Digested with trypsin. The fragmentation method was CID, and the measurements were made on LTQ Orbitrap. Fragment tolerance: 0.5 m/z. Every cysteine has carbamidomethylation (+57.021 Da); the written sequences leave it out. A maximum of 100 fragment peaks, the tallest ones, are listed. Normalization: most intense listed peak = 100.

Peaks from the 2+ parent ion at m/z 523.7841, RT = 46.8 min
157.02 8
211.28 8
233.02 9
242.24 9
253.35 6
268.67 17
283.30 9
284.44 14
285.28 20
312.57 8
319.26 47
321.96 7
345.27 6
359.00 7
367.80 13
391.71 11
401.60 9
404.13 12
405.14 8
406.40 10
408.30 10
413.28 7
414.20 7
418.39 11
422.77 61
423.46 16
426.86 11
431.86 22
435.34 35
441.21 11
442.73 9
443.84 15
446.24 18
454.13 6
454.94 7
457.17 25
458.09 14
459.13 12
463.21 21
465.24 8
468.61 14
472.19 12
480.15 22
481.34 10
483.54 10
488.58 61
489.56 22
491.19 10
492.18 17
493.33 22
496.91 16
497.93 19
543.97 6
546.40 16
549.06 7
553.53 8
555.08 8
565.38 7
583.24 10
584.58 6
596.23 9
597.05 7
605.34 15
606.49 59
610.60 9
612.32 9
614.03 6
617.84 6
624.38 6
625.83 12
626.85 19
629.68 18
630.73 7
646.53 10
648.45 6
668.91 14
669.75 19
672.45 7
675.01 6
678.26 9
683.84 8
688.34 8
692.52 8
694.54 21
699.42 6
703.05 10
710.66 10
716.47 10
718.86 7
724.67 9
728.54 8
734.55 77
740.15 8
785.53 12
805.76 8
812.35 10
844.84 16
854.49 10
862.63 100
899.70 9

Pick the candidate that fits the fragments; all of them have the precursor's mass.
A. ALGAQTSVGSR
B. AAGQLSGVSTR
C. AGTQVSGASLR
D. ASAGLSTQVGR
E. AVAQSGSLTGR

Candidate A: ALGAQTSVGSR. Series b and y, matched ions: 15 for A, 3 for B, 6 for C, 3 for D and 5 for E.

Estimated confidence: 0.99
Peak identities:
mz,ion
319.26,y3
418.39,y4
253.35,y5²⁺
606.49,y6
734.55,y7
862.63,y9
488.58,y10²⁺
242.24,b3
728.54,b8
785.53,b9
716.47,y7-H2O